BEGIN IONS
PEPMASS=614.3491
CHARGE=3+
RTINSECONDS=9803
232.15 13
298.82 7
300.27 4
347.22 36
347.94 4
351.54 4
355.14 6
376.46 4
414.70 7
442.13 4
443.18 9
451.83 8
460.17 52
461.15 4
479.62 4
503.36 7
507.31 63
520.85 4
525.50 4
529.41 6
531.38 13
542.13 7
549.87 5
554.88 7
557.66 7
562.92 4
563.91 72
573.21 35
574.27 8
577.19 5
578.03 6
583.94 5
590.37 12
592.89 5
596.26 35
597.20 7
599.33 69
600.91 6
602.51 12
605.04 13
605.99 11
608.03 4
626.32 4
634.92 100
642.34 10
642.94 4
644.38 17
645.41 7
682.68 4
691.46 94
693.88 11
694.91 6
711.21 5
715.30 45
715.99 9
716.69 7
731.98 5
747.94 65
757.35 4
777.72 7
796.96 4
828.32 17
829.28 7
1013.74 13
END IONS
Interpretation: (+229.16)-LADIDQQLAAILDGR (99%)
Modifications: a TMT 6/10/11-plex tag on the N-terminus | Elemental formula: C77[13C]4H138N21[15N]O26 | Error: -0.1 ppm | From protein: Uncharacterized protein (PAPYR_1854, A0ABQ8UT70)
Ions assigned:
- y2+, 232.15
- y3+, 347.22
- y8++, 414.70
- y4-NH3+ or b6++, 443.18
- y4+, 460.17
- y4+ M+1, 461.15
- b7++, 507.31
- b3+, 529.41
- b8++, 563.91
- y5+, 573.21
- y5+ M+1, 574.27
- b9-H2O++, 590.37
- b9++, 599.33
- b10++, 634.92
- b4+, 642.34
- y6+, 644.38
- y6+ M+1, 645.41
- b11++, 691.46
- y7+, 715.30
- b12++, 747.94
- b5+, 757.35
- y8+, 828.32
- y8+ M+1, 829.28

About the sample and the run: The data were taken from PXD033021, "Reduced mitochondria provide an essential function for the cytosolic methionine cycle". The sample under study is from Paratrimastix pyriformis. Recorded for this sample: material: cells; tmt channels: differential centrifugation subcellular fractions (LOPIT). Proteolysis: trypsin. The spectra come from Orbitrap Fusion, and fragmentation was by CID. Fragment masses are of low resolution, good to about 0.5 m/z.